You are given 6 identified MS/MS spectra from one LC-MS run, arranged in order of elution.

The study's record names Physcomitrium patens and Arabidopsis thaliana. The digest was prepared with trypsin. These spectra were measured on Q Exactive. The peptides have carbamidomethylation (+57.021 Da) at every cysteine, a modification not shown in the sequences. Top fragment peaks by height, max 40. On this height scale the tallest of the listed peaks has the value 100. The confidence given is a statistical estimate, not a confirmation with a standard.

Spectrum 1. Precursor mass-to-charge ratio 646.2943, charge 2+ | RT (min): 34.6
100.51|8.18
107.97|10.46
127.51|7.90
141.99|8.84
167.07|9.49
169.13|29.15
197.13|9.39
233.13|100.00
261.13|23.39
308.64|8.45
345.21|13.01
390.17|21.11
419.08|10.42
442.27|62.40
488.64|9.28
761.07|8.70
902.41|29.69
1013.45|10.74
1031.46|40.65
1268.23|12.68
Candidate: M[Oxidation]IEGNDSSPPTK (90%)
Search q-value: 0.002
From protein: Uncharacterized protein (LOC112276039, A0A2K1IK79)
Protein's organism: Physcomitrium patens
Explained peaks:
100.51|8.18 (unassigned)
107.97|10.46 (unassigned)
127.51|7.90 (unassigned)
141.99|8.84 (unassigned)
167.07|9.49 (unassigned)
169.13|29.15 (unassigned)
197.13|9.39 (b2-CH4SO)
233.13|100.00 (a2)
261.13|23.39 (b2)
308.64|8.45 (unassigned)
345.21|13.01 (y3)
390.17|21.11 (b3)
419.08|10.42 (unassigned)
442.27|62.40 (y4)
488.64|9.28 (unassigned)
761.07|8.70 (unassigned)
902.41|29.69 (y9)
1013.45|10.74 (y10-H2O)
1031.46|40.65 (y10)
1268.23|12.68 (unassigned)

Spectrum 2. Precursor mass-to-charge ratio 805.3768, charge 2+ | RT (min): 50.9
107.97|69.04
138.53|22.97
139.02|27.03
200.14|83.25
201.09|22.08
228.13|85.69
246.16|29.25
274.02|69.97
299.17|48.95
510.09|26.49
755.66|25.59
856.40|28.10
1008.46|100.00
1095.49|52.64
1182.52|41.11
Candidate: NLAESSPYTSAQDAR (90%)
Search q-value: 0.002
From protein: Apoptosis inhibitor 5 (LOC112280599, A0A7I4D9Z4)
Protein's organism: Physcomitrium patens
Explained peaks:
107.97|69.04 (unassigned)
138.53|22.97 (unassigned)
139.02|27.03 (unassigned)
200.14|83.25 (a2)
201.09|22.08 (internal-AE)
228.13|85.69 (b2)
246.16|29.25 (y2)
274.02|69.97 (unassigned)
299.17|48.95 (b3)
510.09|26.49 (unassigned)
755.66|25.59 (unassigned)
856.40|28.10 (unassigned)
1008.46|100.00 (y9)
1095.49|52.64 (y10)
1182.52|41.11 (y11)

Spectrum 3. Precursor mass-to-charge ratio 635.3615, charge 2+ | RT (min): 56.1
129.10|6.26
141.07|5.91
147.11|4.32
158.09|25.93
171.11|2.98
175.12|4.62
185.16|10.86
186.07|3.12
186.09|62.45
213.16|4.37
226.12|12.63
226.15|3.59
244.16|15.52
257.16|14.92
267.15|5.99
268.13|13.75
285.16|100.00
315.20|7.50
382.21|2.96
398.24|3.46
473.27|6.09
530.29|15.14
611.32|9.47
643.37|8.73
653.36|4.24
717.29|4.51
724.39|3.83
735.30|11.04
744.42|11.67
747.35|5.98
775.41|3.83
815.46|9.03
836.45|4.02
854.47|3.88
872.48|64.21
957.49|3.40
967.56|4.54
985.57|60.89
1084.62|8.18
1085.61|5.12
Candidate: NAVIGATIGGTAPK (99%)
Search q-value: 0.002
From protein: Uncharacterized protein (LOC112288087, A0A2K1JXR7)
Protein's organism: Physcomitrium patens
Explained peaks:
129.10|6.26 (y1-H2O)
141.07|5.91 (unassigned)
147.11|4.32 (y1)
158.09|25.93 (a2)
171.11|2.98 (internal-AV)
175.12|4.62 (unassigned)
185.16|10.86 (internal-VI-CO)
186.07|3.12 (unassigned)
186.09|62.45 (b2)
213.16|4.37 (internal-VI)
226.12|12.63 (unassigned)
226.15|3.59 (y2-H2O)
244.16|15.52 (y2)
257.16|14.92 (a3)
267.15|5.99 (b3-H2O)
268.13|13.75 (b3-NH3)
285.16|100.00 (b3)
315.20|7.50 (y3)
382.21|2.96 (unassigned)
398.24|3.46 (b4)
473.27|6.09 (y5)
530.29|15.14 (y6)
611.32|9.47 (unassigned)
643.37|8.73 (y7)
653.36|4.24 (unassigned)
717.29|4.51 (unassigned)
724.39|3.83 (unassigned)
735.30|11.04 (unassigned)
744.42|11.67 (y8)
747.35|5.98 (unassigned)
775.41|3.83 (unassigned)
815.46|9.03 (y9)
836.45|4.02 (unassigned)
854.47|3.88 (b10)
872.48|64.21 (y10)
957.49|3.40 (unassigned)
967.56|4.54 (y11-H2O)
985.57|60.89 (y11)
1084.62|8.18 (y12)
1085.61|5.12 (unassigned)

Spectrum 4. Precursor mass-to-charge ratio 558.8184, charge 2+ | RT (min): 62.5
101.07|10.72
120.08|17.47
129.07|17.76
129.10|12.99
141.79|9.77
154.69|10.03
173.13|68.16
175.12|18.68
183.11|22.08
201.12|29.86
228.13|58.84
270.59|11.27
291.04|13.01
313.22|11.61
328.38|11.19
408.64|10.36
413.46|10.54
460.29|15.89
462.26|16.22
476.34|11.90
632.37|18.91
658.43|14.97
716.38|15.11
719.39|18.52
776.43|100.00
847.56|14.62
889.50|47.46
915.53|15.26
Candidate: AGVLGSAVSISR (90%)
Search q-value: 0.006
Explained peaks:
101.07|10.72 (a2)
120.08|17.47 (unassigned)
129.07|17.76 (b2)
129.10|12.99 (unassigned)
141.79|9.77 (unassigned)
154.69|10.03 (unassigned)
173.13|68.16 (internal-SI-CO)
175.12|18.68 (y1)
183.11|22.08 (internal-SI-H2O)
201.12|29.86 (internal-SI)
228.13|58.84 (b3)
270.59|11.27 (unassigned)
291.04|13.01 (unassigned)
313.22|11.61 (unassigned)
328.38|11.19 (unassigned)
408.64|10.36 (unassigned)
413.46|10.54 (unassigned)
460.29|15.89 (unassigned)
462.26|16.22 (y4)
476.34|11.90 (unassigned)
632.37|18.91 (y6)
658.43|14.97 (unassigned)
716.38|15.11 (unassigned)
719.39|18.52 (y7)
776.43|100.00 (y8)
847.56|14.62 (unassigned)
889.50|47.46 (y9)
915.53|15.26 (unassigned)

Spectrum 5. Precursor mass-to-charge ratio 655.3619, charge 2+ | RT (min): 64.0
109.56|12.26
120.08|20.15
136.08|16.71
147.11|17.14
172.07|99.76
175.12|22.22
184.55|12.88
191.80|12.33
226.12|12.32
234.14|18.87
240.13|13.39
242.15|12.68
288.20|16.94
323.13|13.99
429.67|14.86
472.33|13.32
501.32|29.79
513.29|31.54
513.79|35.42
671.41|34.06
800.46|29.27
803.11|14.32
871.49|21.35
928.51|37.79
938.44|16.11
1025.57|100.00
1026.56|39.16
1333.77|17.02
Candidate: GNLPGAEGLVVQR (99%)
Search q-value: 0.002
Explained peaks:
109.56|12.26 (unassigned)
120.08|20.15 (unassigned)
136.08|16.71 (unassigned)
147.11|17.14 (unassigned)
172.07|99.76 (b2)
175.12|22.22 (y1)
184.55|12.88 (unassigned)
191.80|12.33 (unassigned)
226.12|12.32 (unassigned)
234.14|18.87 (unassigned)
240.13|13.39 (unassigned)
242.15|12.68 (unassigned)
288.20|16.94 (unassigned)
323.13|13.99 (unassigned)
429.67|14.86 (unassigned)
472.33|13.32 (unassigned)
501.32|29.79 (y4)
513.29|31.54 (y10++)
513.79|35.42 (y10++ iso1)
671.41|34.06 (y6)
800.46|29.27 (y7)
803.11|14.32 (unassigned)
871.49|21.35 (y8)
928.51|37.79 (y9)
938.44|16.11 (unassigned)
1025.57|100.00 (y10)
1026.56|39.16 (unassigned)
1333.77|17.02 (unassigned)

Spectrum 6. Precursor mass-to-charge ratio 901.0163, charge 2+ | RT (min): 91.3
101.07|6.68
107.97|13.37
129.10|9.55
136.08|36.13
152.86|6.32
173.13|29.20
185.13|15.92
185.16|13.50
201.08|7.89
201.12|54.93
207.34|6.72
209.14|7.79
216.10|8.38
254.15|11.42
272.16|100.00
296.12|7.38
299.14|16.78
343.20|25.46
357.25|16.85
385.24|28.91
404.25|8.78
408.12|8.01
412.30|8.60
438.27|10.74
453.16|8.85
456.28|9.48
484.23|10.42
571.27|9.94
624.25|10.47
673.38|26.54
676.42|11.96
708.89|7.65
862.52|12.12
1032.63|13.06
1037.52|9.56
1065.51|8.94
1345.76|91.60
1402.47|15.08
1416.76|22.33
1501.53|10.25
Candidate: TVAIAPSEGLSVLLTTTK (90%)
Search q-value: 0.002
From protein: Ribosomal eL28/Mak16 domain-containing protein (LOC112290979, A0A2K1JH76)
Protein's organism: Physcomitrium patens
Explained peaks:
101.07|6.68 (unassigned)
107.97|13.37 (unassigned)
129.10|9.55 (y1-H2O)
136.08|36.13 (unassigned)
152.86|6.32 (unassigned)
173.13|29.20 (a2)
185.13|15.92 (internal-AI)
185.16|13.50 (unassigned)
201.08|7.89 (unassigned)
201.12|54.93 (b2)
207.34|6.72 (unassigned)
209.14|7.79 (unassigned)
216.10|8.38 (unassigned)
254.15|11.42 (b3-H2O)
272.16|100.00 (b3)
296.12|7.38 (unassigned)
299.14|16.78 (unassigned)
343.20|25.46 (unassigned)
357.25|16.85 (a4)
385.24|28.91 (b4)
404.25|8.78 (unassigned)
408.12|8.01 (unassigned)
412.30|8.60 (unassigned)
438.27|10.74 (b5-H2O)
453.16|8.85 (unassigned)
456.28|9.48 (b5)
484.23|10.42 (unassigned)
571.27|9.94 (internal-PSEGLS)
624.25|10.47 (unassigned)
673.38|26.54 (y13++)
676.42|11.96 (y6)
708.89|7.65 (y14++)
862.52|12.12 (y8)
1032.63|13.06 (y10)
1037.52|9.56 (unassigned)
1065.51|8.94 (unassigned)
1345.76|91.60 (y13)
1402.47|15.08 (unassigned)
1416.76|22.33 (unassigned)
1501.53|10.25 (unassigned)